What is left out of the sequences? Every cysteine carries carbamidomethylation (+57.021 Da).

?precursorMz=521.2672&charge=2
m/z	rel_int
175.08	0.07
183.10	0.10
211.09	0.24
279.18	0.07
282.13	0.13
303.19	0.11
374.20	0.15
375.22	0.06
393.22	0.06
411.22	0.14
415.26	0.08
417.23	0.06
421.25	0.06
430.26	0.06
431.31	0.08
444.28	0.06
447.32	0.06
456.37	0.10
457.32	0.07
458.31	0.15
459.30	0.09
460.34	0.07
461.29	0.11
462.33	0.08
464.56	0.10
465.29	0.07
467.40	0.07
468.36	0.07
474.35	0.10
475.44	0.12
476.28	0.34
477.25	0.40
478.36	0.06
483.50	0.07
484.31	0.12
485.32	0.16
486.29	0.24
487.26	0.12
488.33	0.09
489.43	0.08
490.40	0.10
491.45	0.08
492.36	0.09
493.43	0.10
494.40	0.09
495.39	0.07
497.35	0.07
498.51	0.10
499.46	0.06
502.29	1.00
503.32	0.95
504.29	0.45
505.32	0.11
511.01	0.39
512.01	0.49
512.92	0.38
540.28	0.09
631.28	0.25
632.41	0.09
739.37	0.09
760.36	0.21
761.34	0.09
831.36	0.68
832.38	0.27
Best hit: (+26)-LAAEEQAQR
Reliability: 0.75
Ions assigned:
  175.08 y1
  183.10 a2
  211.09 b2
  282.13 b3
  303.19 y2
  374.20 y3
  393.22 b4-H2O
  411.22 b4
  502.29 y4
  512.01 parent-H2O++
  540.28 b5
  631.28 y5
  632.41 y5 13C
  739.37 b7
  760.36 y6
  761.34 y6 13C
  831.36 y7
  832.38 y7 13C

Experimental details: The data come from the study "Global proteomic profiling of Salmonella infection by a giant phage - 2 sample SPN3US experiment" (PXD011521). Peptides were generated by digestion with trypsin. Measurements were performed with LTQ Orbitrap Velos as the instrument. The fragment scans are low resolution (about ±0.5 m/z).